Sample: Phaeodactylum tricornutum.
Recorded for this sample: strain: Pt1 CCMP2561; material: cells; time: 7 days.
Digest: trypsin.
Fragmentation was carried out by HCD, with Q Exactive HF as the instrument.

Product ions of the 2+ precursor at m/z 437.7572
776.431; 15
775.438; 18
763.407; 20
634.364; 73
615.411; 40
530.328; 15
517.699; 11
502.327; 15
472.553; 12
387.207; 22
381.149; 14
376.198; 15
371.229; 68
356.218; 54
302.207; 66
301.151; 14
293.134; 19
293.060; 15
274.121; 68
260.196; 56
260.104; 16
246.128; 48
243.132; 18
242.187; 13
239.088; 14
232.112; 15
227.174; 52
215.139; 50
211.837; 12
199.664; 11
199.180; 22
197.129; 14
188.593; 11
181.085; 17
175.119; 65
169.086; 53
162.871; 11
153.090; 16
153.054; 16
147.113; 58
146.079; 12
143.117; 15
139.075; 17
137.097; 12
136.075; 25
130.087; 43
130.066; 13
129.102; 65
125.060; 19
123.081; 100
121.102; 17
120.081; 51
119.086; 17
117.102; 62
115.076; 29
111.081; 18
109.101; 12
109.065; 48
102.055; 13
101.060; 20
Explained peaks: imm E 102.06, y1-H2O 129.10, y1-NH3 130.09, y1 147.11, a2 232.11, y2-H2O 242.19, b2 260.10, y2 260.20, y3-H2O 371.23, y4 502.33, y5 615.41, y6 775.44
Call: VC(cam)LIELK 0.95
Modified residues: carbamidomethylation on C2
Mass error: +0.5 ppm
Explained intensity: 24%
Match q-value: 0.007
Species: Phaeodactylum tricornutum
Neutral mass: 873.500 Da
Residues the ladder does not order: I4-E5